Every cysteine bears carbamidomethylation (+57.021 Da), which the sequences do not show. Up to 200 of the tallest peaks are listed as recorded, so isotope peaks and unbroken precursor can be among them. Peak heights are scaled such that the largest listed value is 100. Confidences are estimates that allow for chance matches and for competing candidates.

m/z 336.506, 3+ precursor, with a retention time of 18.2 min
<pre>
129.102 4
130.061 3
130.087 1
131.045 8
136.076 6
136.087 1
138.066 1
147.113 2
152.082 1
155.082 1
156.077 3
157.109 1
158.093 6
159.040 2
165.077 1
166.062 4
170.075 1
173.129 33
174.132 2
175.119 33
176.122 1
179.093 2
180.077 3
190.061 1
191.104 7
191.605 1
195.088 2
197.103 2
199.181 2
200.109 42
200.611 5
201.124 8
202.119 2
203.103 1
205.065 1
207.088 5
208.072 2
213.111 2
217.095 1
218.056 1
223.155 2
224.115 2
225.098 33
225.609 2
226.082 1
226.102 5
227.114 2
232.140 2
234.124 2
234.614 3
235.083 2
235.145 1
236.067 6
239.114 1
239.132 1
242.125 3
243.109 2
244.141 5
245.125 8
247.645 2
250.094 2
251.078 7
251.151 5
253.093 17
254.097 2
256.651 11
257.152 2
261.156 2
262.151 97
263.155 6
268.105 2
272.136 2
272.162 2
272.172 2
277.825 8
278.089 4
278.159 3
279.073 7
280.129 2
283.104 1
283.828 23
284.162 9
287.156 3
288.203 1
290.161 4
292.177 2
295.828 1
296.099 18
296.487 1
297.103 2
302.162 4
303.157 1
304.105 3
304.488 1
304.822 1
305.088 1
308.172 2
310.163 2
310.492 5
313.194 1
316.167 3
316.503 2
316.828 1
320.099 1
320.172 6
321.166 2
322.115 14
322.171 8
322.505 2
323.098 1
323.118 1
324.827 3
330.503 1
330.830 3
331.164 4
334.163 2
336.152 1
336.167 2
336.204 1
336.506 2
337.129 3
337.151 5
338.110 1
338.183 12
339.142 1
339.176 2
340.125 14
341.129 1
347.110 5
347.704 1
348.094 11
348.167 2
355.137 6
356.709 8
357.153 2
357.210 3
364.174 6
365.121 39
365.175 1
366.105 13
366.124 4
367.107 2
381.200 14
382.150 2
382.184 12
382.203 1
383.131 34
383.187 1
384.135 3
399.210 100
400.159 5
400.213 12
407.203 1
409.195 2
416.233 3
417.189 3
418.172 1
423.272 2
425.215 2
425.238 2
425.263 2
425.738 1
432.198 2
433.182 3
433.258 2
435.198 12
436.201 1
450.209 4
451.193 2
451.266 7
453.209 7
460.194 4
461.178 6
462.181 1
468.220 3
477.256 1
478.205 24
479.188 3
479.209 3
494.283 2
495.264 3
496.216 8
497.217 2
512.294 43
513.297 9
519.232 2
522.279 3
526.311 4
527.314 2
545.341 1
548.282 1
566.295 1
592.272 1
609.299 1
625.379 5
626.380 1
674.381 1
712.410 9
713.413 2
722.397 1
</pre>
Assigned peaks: 175.12 y1 +R; 262.15 y2 +S; 399.21 y3 +H; 200.11 y3 2+; 512.29 y4 +L; 256.65 y4 2+; 625.38 y5 +I; 313.19 y5 2+; 712.41 y6 +S; 356.71 y6 2+; 425.24 y7 2+ +H; 283.83 y7 3+; 159.04 b1 +[Carbamyl]-D; 296.10 b2 +H; 383.13 b3 +S; 496.22 b4 +I; 609.30 b5 +L; 157.11 y1-H2O; 158.09 y1-NH3; 244.14 y2-H2O; 245.13 y2-NH3; 381.20 y3-H2O; 382.18 y3-NH3; 191.10 y3-H2O 2+; 494.28 y4-H2O; 495.26 y4-NH3; 247.65 y4-H2O 2+; 347.70 y6-H2O 2+; 416.23 y7-H2O 2+; 278.09 b2-H2O; 365.12 b3-H2O; 478.21 b4-H2O; 131.05 a1; 268.11 a2; 355.14 a3; 468.22 a4; 330.50 p-H2O 3+; 330.83 p-NH3 3+; 336.51 p 3+; 173.13 int(SI-CO); 197.10 int(HS-CO); 201.12 int(SI); 207.09 int(HS-H2O); 223.16 int(LH-CO); 225.10 int(HS); 251.15 int(LH); 320.17 int(HSI-H2O); 338.18 int(HSI); 451.27 int(HSIL); 174.13 int(SI-CO) isotope; 176.12 y1 isotope; 191.61 y3-H2O 2+ isotope; 200.61 y3 2+ isotope; 226.10 int(HS) isotope; 257.15 y4 2+ isotope; 263.16 y2 isotope; 284.16 y7 3+ isotope; 297.10 b2 isotope; 331.16 p-NH3 3+ isotope; 357.21 y6 2+ isotope; 366.12 b3-H2O isotope; 382.20 y3-H2O isotope; 383.19 y3-NH3 isotope; 384.14 b3 isotope; 400.21 y3 isotope; 425.74 y7 2+ isotope; 479.21 b4-H2O isotope; 497.22 b4 isotope; 513.30 y4 isotope; 626.38 y5 isotope; 713.41 y6 isotope
Plausible peptides:
  [Carbamyl]-DHSILHSR (confidence 99%)
Chemical formula: C41H66N16O14
Theoretical neutral mass: 1006.4944 Da
Explained intensity: 68%
Residues whose order the peaks leave open: none

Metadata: Sample species: Homo sapiens. Recorded for this sample: clinical group: histologically normal; time: adult; material: CD4+ T cells; extract: basic reversed-phase peptide fractionation; method: basic reversed-phase fractionation, LTQ Orbitrap Elite; fraction: 21. Protease: trypsin. Peptide fragmentation: HCD.